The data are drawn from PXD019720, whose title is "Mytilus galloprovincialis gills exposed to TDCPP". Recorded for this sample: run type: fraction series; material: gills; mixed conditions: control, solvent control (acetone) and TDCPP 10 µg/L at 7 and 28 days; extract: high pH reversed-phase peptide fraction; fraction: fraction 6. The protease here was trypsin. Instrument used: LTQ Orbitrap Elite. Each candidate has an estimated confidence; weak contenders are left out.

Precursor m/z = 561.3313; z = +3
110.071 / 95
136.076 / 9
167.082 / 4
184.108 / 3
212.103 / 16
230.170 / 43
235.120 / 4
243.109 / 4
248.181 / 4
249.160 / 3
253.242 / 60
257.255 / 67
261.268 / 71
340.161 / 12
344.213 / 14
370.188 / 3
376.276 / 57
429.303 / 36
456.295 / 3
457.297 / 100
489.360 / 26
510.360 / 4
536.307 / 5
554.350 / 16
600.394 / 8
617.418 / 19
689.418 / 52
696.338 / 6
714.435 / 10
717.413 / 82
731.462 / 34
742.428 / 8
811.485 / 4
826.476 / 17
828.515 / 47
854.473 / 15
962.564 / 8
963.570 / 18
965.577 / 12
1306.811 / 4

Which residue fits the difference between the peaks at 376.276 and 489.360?
With a residue mass of 113.084, leucine or isoleucine (L/I) matches the gap of 113.084.

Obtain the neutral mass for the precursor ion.
The m/z less the proton mass (1.00728), all multiplied by 3, is 1680.972 Da.

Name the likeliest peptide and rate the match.
(tmt)-GGIPYHPNQIK(tmt) (near certain, 99%)

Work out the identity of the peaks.
110.071 (imm. H), 136.076 (imm. Y), 184.108 (internal PN-CO), 212.103 (internal PN), 230.170 (tag ion), 235.120 (internal HP), 243.109 (internal NQ), 340.161 (internal PNQ), 344.213 (b2), 376.276 (y1), 429.303 (a3), 457.297 (b3), 489.360 (y2), 554.350 (b4), 600.394 (y3-NH3), 617.418 (y3), 689.418 (a5), 714.435 (y4-NH3), 717.413 (b5), 731.462 (y4), 811.485 (y5-NH3), 826.476 (a6), 828.515 (y5), 854.473 (b6), 965.577 (y6)

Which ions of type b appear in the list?
b2, b3, b4, b5 and b6.

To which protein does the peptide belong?
Malate dehydrogenase (MGAL_10B027065, A0A8B6F8Y8), residues 421 to 431; it is shared, with other genes numbering 1.

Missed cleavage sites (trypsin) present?
None were missed.